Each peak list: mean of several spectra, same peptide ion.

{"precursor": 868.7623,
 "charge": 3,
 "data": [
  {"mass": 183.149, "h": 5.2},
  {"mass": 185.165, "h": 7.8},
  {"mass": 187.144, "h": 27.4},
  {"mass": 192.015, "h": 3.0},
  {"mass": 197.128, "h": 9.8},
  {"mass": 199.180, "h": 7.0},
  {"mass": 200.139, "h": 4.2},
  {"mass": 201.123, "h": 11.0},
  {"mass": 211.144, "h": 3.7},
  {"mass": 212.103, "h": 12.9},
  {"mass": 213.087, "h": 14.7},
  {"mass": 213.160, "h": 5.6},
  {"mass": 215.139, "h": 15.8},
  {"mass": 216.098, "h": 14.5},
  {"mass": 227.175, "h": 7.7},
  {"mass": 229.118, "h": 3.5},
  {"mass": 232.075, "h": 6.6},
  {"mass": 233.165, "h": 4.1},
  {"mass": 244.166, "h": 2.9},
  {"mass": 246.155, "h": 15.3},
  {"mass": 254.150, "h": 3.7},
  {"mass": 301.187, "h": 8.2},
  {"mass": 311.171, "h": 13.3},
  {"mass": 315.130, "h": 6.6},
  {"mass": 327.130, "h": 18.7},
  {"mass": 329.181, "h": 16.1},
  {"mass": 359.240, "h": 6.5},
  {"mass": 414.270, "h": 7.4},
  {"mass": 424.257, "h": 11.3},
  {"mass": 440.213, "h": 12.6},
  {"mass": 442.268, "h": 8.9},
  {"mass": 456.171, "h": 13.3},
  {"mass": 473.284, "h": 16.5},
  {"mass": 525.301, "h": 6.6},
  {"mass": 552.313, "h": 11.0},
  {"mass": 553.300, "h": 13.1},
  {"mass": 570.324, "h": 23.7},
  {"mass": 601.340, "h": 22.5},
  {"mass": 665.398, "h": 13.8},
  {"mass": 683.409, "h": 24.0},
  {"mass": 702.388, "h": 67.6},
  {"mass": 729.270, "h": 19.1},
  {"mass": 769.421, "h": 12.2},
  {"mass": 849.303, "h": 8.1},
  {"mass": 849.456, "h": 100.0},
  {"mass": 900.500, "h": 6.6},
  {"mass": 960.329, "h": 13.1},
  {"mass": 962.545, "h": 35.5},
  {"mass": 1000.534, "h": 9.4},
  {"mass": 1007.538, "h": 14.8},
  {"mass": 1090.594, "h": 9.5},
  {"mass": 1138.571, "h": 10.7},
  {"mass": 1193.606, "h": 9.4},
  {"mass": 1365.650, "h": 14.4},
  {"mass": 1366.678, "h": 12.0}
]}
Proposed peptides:
1) LTGGLQLPNDETGDCQLFTQNLAR, near certain, 99%
PTMs: none
Bonds covered: 16 of 23
Species: Escherichia coli
Residues whose order the peaks leave open: L1-T2, P8-E11, G13-D14, A23-R24
Identified fragments: 183.149 -> int LP-CO, 187.144 -> a2, 197.128 -> b2-H2O, 211.144 -> int LP, 212.103 -> int PN, 215.139 -> b2, 216.098 -> int TGG, 232.075 -> int CQ, 244.166 -> a3, 246.155 -> y2, 254.150 -> b3-H2O, 301.187 -> a4, 311.171 -> b4-H2O, 327.130 -> int PND, 329.181 -> b4, 359.240 -> y3, 414.270 -> a5, 424.257 -> b5-H2O, 440.213 -> int LPND, 442.268 -> b5, 456.171 -> int PNDE, 473.284 -> y4, 552.313 -> b6-H2O, 553.300 -> b6-NH3, 570.324 -> b6, 601.340 -> y5, 665.398 -> b7-H2O, 683.409 -> b7, 702.388 -> y6, 849.456 -> y7, 962.545 -> y8, 1090.594 -> y9, 1138.571 -> b11, 1193.606 -> y10, 1365.650 -> y12

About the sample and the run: The sample comes from Escherichia coli. Fragmentation = HCD.